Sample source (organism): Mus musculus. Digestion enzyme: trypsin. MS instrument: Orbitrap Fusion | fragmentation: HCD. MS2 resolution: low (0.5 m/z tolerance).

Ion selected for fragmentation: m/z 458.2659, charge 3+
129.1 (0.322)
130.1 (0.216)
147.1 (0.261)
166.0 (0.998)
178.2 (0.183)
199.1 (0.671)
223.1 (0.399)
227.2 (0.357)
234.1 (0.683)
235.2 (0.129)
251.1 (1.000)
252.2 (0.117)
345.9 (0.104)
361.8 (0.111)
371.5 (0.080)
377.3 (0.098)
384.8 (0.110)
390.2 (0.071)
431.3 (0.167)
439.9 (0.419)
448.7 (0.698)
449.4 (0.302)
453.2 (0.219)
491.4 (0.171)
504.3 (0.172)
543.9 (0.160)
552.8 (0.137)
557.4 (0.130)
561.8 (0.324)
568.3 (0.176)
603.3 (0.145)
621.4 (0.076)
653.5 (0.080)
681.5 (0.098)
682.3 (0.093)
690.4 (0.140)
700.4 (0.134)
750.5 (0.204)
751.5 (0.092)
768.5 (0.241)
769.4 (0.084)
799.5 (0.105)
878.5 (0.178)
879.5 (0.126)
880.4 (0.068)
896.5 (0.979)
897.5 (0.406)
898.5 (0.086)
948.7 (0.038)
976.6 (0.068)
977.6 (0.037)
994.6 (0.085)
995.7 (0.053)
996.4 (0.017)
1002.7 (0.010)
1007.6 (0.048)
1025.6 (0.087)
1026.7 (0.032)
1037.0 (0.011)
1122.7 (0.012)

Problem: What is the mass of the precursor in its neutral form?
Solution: The neutral mass is 1371.776 Da, from (m/z − 1.00728) × 3.

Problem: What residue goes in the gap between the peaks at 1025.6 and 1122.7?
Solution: They sit 97.1 apart, and that matches proline (P) (residue mass 97.1).

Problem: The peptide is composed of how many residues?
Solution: The peptide is 11 residues long.

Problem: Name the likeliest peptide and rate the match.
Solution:
1) IHPEPVIRFHK - 99%

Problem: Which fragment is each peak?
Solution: 251.1 = b2, 896.5 = y7, 448.7 = y7^2, 897.5 = y7 isotope, 223.1 = a2, 561.8 = y9^2, 129.1 = y1-18, 147.1 = y1, 768.5 = b7-18, 504.3 = y8-18^2, 431.3 = y3, 552.8 = y9-18^2, 700.4 = y5, 384.8 = b7-18^2, 799.5 = y6, 1025.6 = y8, 769.4 = b7-18 isotope, 621.4 = y10-18^2, 1007.6 = y8-18, 1026.7 = y8 isotope, 1122.7 = y9